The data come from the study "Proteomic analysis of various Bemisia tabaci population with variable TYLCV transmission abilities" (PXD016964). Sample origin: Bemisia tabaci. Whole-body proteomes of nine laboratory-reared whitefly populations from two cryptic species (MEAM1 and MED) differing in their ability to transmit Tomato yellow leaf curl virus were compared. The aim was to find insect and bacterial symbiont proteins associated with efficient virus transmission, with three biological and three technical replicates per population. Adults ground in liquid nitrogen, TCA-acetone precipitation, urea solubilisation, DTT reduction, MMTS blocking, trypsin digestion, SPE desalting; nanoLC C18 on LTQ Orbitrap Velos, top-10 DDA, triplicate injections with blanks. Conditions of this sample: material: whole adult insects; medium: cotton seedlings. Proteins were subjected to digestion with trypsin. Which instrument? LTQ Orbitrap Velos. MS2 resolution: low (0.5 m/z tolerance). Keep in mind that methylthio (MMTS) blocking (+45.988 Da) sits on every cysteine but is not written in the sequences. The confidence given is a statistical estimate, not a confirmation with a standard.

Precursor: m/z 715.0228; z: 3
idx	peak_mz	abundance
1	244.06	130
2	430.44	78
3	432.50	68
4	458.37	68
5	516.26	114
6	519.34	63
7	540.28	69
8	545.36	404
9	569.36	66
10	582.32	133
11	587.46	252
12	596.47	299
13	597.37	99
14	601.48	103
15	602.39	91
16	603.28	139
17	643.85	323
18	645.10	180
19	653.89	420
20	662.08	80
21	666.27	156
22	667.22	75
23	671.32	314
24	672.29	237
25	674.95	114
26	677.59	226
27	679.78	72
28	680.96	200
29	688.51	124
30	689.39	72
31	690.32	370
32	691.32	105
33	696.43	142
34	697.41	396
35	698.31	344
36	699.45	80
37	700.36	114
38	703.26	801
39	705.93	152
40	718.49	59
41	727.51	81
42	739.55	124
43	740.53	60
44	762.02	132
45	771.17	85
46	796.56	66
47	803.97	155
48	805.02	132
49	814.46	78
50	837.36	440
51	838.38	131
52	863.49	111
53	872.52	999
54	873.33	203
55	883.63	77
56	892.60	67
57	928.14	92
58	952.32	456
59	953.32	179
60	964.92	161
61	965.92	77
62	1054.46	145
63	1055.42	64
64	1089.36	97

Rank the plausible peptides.
LTGKHETSSIHDFSSGVANR
Match confidence: 0.99

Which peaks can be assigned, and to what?
244.06 a3
516.26 y5
545.36 y10^2
587.46 b11-18^2
596.47 b11^2
603.28 y6
643.85 y18^3
653.89 b12^2
666.27 b6
667.22 b6 M+1
677.59 y19^3
679.78 y13-18^2
690.32 y7
691.32 y7 M+1
718.49 b13-18^2
727.51 b13^2
739.55 y14^2
762.02 b14-18^2
771.17 b14^2
803.97 y15^2
814.46 b15^2
837.36 y8
838.38 y8 M+1
863.49 y16-18^2
872.52 y16^2
892.60 b17^2
928.14 b18^2
952.32 y9
953.32 y9 M+1
964.92 y18^2
1054.46 b10
1055.42 b10 M+1
1089.36 y10

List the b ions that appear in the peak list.
b6, b10, b11, b12, b13, b14, b15, b17 and b18.